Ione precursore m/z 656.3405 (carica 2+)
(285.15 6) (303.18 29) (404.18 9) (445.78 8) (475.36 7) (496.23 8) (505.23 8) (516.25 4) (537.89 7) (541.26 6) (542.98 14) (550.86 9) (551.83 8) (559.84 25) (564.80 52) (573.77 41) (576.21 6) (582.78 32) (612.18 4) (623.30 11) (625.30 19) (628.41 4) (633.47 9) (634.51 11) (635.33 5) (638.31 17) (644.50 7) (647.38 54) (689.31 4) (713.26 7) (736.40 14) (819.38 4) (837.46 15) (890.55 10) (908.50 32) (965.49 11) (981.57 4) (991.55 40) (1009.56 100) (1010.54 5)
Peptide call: [TMT6plex]-YTEITATHF
Confidence in the match: firm, 99%
Modifications: a TMT 6/10/11-plex tag on the N-terminus
Molecular formula: C58[13C]4H91N12[15N]O18
Mass error: -3.4 ppm
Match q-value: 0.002
Protein match: Glycogen debranching enzyme (Agl, A6HVA9)
Protein's organism: Rattus norvegicus
Peptide ends: one end was not made by the enzyme
Order taken from the database: Y1-E3
Peaks accounted for: 1009.56 = b7 | 647.38 = p-H2O++ | 573.77 = b8++ | 991.55 = b7-H2O | 908.50 = b6 | 303.18 = y2 | 837.46 = b5 | 736.40 = b4 | 623.30 = b3 | 890.55 = b6-H2O | 404.18 = y3 | 475.36 = y4 | 285.15 = y2-H2O | 576.21 = y5 | 1010.54 = b7 iso1 | 981.57 = a7 | 689.31 = y6 | 819.38 = b5-H2O

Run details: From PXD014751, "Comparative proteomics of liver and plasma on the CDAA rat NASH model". Source organism: Rattus norvegicus. Protease: trypsin. Fragmentation by CID; spectra measured on Orbitrap Fusion Lumos. Fragment masses are of low resolution, good to about 0.5 m/z.